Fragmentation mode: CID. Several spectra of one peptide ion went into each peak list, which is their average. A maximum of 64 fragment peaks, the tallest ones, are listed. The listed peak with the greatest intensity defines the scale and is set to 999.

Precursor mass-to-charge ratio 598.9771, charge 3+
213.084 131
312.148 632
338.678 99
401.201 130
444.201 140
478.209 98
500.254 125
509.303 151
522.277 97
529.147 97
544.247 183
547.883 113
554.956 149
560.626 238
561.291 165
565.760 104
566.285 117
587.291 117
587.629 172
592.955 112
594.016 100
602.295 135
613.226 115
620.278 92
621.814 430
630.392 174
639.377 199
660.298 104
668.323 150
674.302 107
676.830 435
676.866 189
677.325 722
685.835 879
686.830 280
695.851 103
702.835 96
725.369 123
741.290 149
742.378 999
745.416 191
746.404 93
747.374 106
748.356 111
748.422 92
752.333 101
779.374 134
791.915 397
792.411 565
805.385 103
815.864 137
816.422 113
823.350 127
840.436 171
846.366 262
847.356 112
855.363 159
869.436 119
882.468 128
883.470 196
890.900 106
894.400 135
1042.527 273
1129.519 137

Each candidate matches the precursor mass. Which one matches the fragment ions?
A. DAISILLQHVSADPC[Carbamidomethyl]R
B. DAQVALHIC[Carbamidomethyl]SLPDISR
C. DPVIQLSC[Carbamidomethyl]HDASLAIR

Option: C; peptide: DPVIQLSC[Carbamidomethyl]HDASLAIR. Ion matches (b and y): 2 for A, 1 for B and 12 for C.

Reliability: 99%
Annotation:
mz,ion
213.084,b2
312.148,b3
560.626,y15+++
592.955,precursor-H2O+++
621.814,y11++
630.392,y6
676.830,y12-H2O++
677.325,y12-NH3++
685.835,y12++
742.378,y13++
745.416,y7
791.915,y14++
792.411,y14++ isotope
840.436,y15++
882.468,y8
1042.527,y9
1129.519,y10